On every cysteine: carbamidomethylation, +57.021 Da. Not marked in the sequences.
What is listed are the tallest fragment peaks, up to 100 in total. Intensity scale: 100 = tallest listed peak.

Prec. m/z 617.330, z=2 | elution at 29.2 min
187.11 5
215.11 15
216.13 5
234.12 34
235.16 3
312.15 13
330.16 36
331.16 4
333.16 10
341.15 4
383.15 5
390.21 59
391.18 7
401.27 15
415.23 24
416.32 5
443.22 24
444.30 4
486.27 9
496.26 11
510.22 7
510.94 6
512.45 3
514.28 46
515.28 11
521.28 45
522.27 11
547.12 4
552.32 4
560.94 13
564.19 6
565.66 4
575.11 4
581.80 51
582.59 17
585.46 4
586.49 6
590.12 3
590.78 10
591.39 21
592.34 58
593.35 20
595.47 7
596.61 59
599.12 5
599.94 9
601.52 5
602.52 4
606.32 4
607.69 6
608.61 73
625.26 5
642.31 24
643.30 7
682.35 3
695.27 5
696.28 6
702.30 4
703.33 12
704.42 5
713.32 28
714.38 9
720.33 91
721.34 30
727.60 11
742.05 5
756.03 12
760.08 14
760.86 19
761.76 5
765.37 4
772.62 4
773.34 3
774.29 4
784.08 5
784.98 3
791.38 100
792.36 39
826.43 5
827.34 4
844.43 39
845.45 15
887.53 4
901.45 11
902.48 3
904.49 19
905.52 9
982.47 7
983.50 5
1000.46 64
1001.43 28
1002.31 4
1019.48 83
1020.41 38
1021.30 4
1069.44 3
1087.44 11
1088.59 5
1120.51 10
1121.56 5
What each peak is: {"187.11": "a2", "215.11": "b2", "234.12": "y2", "312.15": "b3-H2O", "330.16": "b3", "333.16": "y3", "390.21": "y4", "391.18": "y4 13C", "415.23": "a4", "443.22": "b4", "444.30": "b4 13C", "486.27": "a5", "496.26": "b5-H2O", "510.22": "y10++", "514.28": "b5", "515.28": "b5 13C", "521.28": "y5", "522.27": "y5 13C", "560.94": "y11++", "592.34": "y6", "593.35": "y6 13C", "608.61": "precursor-H2O++", "625.26": "b6-NH3", "642.31": "b6", "643.30": "b6 13C", "695.27": "b7-H2O", "696.28": "b7-NH3", "702.30": "y7-H2O", "703.33": "y7-NH3", "704.42": "y7-NH3 13C", "713.32": "b7", "714.38": "b7 13C", "720.33": "y7", "721.34": "y7 13C", "773.34": "y8-H2O", "791.38": "y8", "792.36": "y8 13C", "826.43": "b8-H2O", "844.43": "b8", "845.45": "b8 13C", "887.53": "y9-NH3", "901.45": "b9", "902.48": "b9 13C", "904.49": "y9", "905.52": "y9 13C", "982.47": "b10-H2O", "1000.46": "b10", "1001.43": "b10 13C", "1019.48": "y10", "1020.41": "y10 13C", "1069.44": "b11-H2O", "1087.44": "b11", "1088.59": "b11 13C", "1120.51": "y11", "1121.56": "y11 13C"}
Likeliest peptide: ITDLAQAMGVSK - very strong, 99%
PTMs: none
Formula: C52H92N14O18S
Calculated mass: 1232.6435 Da
Matched intensity: 77%
Backbone bonds with an ion: 11 of 11
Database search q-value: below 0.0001
Precursor neutral mass: 1232.645 Da

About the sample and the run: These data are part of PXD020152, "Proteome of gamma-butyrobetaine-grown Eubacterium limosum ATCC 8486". This sample is of Eubacterium limosum origin. Conditions of this sample: strain: ATCC 8486; genome: CP019962.1; material: cells; treatment: gamma-butyrobetaine as growth substrate; dose: 50 mM; medium: defined anaerobic low salt medium. Protease: trypsin. Instrument for these spectra: Orbitrap Fusion. Expect fragment mass errors of up to 0.5 m/z.